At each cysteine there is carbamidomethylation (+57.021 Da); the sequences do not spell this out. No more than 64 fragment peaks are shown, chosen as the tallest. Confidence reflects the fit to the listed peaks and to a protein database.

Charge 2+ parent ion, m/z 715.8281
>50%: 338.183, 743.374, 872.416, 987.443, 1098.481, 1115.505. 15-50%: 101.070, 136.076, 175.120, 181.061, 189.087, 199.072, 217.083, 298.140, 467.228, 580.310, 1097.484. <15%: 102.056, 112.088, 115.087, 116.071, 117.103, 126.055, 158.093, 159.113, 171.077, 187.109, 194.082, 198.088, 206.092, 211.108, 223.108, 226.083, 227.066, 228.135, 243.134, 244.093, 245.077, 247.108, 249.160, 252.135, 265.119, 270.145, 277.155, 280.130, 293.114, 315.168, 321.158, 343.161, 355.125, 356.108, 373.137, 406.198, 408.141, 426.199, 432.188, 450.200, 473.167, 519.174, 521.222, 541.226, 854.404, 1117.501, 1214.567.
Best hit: ESVQDEYIEYR
Chance of being right: 0.99
Alternatives: -
Modified residues: none
Molecular formula: C62H91N15O24
Monoisotopic mass: 1429.6361 Da
Error: +3.8 ppm
Intensity explained: 86%
Bond coverage: 9 of 10
Order not shown by the fragments: E1-S2
Annotation:
- 101.07: Q immonium
- 102.06: a1
- 112.09: R-17 immonium
- 136.08: Y immonium
- 158.09: y1-17
- 159.11: internal-SV-28
- 175.12: y1
- 187.11: internal-SV
- 189.09: a2
- 199.07: b2-18
- 217.08: b2
- 227.07: internal-DE-18
- 228.14: internal-VQ
- 243.13: internal-IE
- 244.09: internal-QD
- 245.08: internal-DE
- 249.16: internal-YI-28
- 265.12: internal-EY-28
- 277.16: internal-YI
- 293.11: internal-EY
- 298.14: b3-18
- 315.17: internal-SVQ
- 321.16: y2-17
- 338.18: y2
- 343.16: internal-VQD
- 355.13: internal-QDE-18
- 373.14: internal-QDE
- 406.20: internal-EYI
- 408.14: internal-DEY
- 426.20: b4-18
- 450.20: y3-17
- 467.23: y3
- 521.22: internal-DEYI
- 541.23: b5-18
- 580.31: y4
- 743.37: y5
- 854.40: y6-18
- 872.42: y6
- 987.44: y7
- 1097.48: y8-18
- 1098.48: y8-17
- 1115.51: y8
- 1214.57: y9

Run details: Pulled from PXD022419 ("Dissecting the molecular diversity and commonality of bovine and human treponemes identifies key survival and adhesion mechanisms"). Conditions of this sample: material: cell pellet. The protease here was trypsin. What were the spectra measured on? Q Exactive.